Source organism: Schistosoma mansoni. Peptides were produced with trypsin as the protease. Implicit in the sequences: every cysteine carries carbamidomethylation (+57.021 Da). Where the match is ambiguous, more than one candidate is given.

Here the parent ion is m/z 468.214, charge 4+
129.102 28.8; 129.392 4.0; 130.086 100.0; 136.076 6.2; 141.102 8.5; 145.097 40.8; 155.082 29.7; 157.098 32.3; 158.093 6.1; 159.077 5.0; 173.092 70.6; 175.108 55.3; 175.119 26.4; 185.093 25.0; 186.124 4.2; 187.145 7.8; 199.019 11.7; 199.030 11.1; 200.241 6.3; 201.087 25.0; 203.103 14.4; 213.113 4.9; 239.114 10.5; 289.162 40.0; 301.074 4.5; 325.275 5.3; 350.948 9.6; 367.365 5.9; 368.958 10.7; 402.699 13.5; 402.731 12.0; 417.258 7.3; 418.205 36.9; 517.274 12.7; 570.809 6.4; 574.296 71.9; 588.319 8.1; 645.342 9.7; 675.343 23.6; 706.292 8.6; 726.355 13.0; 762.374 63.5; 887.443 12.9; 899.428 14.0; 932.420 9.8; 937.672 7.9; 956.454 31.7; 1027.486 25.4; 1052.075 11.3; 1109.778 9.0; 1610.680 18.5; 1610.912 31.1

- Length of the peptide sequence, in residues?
  The peptide has 19 residues.

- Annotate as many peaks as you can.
  175.119 is y1, 289.162 is y3, 418.205 is y4, 517.274 is y5, 574.296 is y6, 675.343 is y7, 762.374 is y8, 899.428 is y9, 956.454 is y10, 1027.486 is y11, 203.103 is b2, 706.292 is b7, 158.093 is y1-NH3, 185.093 is b2-H2O, 175.108 is a2, 129.102 is GV-CO internal, 145.097 is TA-CO internal, 155.082 is TA-H2O internal, 157.098 is GV internal, 159.077 is TG internal, 173.092 is TA internal, 201.087 is AE internal, 239.114 is TH internal

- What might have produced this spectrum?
  TTAESDTHAGHSTGVEGGR, 99%

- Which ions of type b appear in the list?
  b2 and b7.